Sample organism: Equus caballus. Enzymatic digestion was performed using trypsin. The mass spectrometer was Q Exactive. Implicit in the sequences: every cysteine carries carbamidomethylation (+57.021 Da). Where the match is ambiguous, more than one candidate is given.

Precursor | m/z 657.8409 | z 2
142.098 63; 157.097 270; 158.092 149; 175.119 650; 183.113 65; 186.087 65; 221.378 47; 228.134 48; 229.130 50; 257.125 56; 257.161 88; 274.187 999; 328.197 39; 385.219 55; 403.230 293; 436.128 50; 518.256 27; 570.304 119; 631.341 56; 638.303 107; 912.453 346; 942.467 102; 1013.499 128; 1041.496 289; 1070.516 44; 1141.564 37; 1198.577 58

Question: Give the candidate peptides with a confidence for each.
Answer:
1. VGAGAGDRLDEVR [almost certain]

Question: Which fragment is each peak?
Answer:
- 157.097: b2
- 158.092: y1-NH3
- 175.119: y1
- 186.087: int(GAG)
- 228.134: b3
- 257.125: int(GAGA)
- 257.161: y2-NH3
- 274.187: y2
- 385.219: y3-H2O
- 403.230: y3
- 518.256: y4
- 631.341: y5
- 912.453: b10
- 942.467: y8-NH3
- 1013.499: y9-NH3
- 1041.496: b11
- 1070.516: y10-NH3
- 1141.564: y11-NH3
- 1198.577: y12-NH3

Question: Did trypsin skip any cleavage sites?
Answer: Yes: after R8 (1 in all).

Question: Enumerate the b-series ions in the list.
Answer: b2, b3, b10 and b11.